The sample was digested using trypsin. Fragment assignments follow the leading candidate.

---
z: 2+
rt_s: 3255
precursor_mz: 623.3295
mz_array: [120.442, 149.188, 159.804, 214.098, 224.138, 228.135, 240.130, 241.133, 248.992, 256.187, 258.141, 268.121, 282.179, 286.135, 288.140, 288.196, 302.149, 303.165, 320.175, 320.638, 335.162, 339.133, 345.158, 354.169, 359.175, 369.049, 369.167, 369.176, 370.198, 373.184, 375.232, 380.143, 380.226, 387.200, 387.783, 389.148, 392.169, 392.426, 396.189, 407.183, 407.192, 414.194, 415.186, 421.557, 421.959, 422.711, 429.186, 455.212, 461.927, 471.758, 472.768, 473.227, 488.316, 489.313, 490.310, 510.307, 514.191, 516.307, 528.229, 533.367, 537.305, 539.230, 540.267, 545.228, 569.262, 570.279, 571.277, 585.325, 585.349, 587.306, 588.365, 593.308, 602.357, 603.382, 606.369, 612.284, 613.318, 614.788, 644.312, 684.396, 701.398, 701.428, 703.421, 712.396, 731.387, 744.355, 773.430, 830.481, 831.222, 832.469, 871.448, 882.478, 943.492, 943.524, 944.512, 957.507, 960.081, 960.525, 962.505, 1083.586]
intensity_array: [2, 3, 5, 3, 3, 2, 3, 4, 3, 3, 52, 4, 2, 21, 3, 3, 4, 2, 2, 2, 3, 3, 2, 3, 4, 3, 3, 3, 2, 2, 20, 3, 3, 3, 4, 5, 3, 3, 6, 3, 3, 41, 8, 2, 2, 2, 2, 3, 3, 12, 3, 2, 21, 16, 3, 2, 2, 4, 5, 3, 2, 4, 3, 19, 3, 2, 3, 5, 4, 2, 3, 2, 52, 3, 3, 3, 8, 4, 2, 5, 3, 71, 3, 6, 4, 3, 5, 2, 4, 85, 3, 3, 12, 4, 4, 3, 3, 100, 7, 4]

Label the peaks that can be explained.
228.135 -> NI internal; 258.141 -> a2; 286.135 -> b2; 288.196 -> y2; 345.158 -> MVN internal; 359.175 -> QMV internal; 375.232 -> y3; 396.189 -> b3-H2O; 414.194 -> b3; 471.758 -> y8-H2O²⁺; 488.316 -> y4; 537.305 -> y9²⁺; 545.228 -> b4; 585.325 -> y5-NH3; 602.357 -> y5; 644.312 -> b5; 684.396 -> y6-NH3; 701.428 -> y6; 832.469 -> y7; 871.448 -> b7; 943.492 -> y8-NH3; 960.525 -> y8

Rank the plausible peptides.
[+57.0215]-DLQMVNISLR
Probability: 0.85